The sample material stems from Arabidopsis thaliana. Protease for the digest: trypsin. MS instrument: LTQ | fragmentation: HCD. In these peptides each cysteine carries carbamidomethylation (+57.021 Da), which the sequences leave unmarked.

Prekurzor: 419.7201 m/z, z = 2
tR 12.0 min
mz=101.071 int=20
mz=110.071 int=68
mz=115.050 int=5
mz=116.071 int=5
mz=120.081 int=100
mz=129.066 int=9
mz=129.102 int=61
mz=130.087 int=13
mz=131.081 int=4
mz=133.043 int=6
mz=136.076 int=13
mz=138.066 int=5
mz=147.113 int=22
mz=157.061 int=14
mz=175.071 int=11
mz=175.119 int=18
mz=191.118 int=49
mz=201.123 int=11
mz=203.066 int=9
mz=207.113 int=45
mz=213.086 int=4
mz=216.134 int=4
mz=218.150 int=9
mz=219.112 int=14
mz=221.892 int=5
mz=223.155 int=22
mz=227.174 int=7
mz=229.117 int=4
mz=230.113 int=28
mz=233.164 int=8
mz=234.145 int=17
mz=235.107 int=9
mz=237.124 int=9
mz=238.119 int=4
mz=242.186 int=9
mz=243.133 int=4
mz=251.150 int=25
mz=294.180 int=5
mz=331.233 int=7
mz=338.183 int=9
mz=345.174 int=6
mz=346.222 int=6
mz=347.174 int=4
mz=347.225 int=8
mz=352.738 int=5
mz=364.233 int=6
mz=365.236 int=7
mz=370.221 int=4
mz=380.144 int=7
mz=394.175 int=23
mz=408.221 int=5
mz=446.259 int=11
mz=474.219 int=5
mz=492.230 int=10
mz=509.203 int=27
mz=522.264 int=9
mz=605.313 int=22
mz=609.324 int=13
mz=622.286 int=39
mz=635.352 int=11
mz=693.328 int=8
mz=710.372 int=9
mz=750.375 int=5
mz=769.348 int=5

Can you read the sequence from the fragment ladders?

Precursor (2+) at m/z 419.7201: neutral mass 837.426 Da.

y series, read from the C-terminus, starting from water plus a proton (19.018):
y1 147.113: +128.095 = K
y2 218.150: +71.037 = A
y3 331.233: +113.083 = L/I
y4 446.259: +115.026 = D
y5 609.324: +163.065 = Y
y6 710.372: +101.048 = T
Taking the last y ion from MH+ leaves 128.06 = possibly Q, or A + G

Here is the b series, read from the N-terminus and starting from a proton (1.007):
b ion 129.066: +128.059 = possibly Q, or A + G
b ion 230.113: +101.047 = T

Partial sequence: [128.059 Da]TYDLAK. Read L as L or I.

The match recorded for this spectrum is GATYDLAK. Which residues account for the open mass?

- GA: calculated 128.059, observed 128.059
The peptide's calculated mass is 837.423 Da.

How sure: confident, 99%
Peaks accounted for: a2 (101.071), b2 (129.066), y1-H2O (129.102), y1-NH3 (130.087), immonium Y (136.076), y1 (147.113), y2-NH3 (201.123), y2 (218.150), b3 (230.113), y3 (331.233), y6-NH3^2 (347.174), y4 (446.259), y5 (609.324), y6 (710.372)